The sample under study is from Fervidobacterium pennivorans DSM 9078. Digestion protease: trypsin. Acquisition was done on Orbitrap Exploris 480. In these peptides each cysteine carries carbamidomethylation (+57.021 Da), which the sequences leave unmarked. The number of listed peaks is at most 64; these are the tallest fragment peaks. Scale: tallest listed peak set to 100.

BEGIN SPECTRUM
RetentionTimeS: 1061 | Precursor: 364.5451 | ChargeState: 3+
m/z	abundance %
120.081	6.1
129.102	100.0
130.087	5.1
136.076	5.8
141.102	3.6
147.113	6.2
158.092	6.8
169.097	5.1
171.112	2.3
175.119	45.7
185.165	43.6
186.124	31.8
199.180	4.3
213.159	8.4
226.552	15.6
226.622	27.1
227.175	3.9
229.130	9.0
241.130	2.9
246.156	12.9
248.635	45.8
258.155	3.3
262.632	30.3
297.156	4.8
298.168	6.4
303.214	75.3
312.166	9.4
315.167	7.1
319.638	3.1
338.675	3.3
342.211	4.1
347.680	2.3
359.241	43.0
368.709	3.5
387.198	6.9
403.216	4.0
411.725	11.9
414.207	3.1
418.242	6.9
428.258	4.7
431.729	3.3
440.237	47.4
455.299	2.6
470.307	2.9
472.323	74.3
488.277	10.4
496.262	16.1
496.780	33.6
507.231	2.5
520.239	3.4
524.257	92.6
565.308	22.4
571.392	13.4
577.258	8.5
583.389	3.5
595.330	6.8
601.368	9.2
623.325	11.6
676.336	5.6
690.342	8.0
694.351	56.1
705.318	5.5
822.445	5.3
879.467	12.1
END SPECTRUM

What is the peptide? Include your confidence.
VLGKEFDKR
Confidence in the match: secure
Also possible: -

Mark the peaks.
immonium F (120.081), y1-NH3 (158.092), y1 (175.119), a2 (185.165), b2 (213.159), int. GKE-H2O (297.156), y2 (303.214), int. GKE (315.167), y5-H2O 2+ (338.675), y5 2+ (347.680), y6-NH3 2+ (403.216), y6 2+ (411.725), y3 (418.242), y7-NH3 2+ (431.729), y7 2+ (440.237), y8 2+ (496.780), int. KEFD (520.239), y4 (565.308), y5-H2O (676.336), y5 (694.351), y6 (822.445), y7 (879.467)